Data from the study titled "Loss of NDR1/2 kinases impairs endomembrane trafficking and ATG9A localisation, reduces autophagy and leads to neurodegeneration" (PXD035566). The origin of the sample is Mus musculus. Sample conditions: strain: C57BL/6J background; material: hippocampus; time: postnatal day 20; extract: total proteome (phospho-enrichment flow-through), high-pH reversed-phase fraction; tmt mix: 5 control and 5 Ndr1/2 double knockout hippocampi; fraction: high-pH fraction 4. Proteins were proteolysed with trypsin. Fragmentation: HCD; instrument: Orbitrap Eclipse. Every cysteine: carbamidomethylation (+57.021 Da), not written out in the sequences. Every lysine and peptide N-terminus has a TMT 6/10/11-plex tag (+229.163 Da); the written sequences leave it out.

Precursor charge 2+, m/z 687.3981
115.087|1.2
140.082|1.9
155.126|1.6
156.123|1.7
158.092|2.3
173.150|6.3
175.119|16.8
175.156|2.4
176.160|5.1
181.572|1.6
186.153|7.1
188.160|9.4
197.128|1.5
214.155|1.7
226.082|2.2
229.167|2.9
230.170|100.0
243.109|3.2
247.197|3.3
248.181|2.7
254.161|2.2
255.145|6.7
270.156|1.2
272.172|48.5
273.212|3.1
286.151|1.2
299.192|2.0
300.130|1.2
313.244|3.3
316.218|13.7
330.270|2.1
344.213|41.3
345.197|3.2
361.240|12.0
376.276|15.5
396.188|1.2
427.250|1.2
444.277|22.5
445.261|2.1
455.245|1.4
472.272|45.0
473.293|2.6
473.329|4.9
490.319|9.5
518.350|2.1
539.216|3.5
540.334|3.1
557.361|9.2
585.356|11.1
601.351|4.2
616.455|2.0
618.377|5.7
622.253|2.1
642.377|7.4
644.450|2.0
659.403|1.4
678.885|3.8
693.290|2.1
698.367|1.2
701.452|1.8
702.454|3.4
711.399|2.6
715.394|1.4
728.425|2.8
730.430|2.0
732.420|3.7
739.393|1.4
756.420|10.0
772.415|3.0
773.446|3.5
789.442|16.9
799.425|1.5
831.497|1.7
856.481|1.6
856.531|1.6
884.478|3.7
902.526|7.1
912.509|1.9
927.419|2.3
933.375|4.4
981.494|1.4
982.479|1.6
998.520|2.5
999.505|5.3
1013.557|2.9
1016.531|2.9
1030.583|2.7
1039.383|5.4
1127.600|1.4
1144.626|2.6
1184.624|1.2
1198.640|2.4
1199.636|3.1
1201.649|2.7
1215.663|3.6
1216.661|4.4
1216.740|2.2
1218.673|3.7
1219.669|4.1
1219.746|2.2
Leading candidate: NQIGNQNK - near certain
PTMs: only the fixed ones; Share of listed intensity explained: 58%; Species: Mus musculus; Measured neutral mass: 1372.782 Da
Interpreted peaks:
376.276	y1
490.319	y2
618.377	y3
732.420	y4
789.442	y5
902.526	y6
1030.583	y7
344.213	b1
472.272	b2
585.356	b3
642.377	b4
756.420	b5
884.478	b6
998.520	b7
473.293	y2-17
601.351	y3-17
715.394	y4-17
772.415	y5-17
1013.557	y7-17
455.245	b2-17
739.393	b5-17
981.494	b7-17
316.218	a1
444.277	a2
557.361	a3
728.425	a5
856.481	a6
678.885	prec-17^2+
243.109	internal NQ
300.130	internal GNQ
230.170	intact tag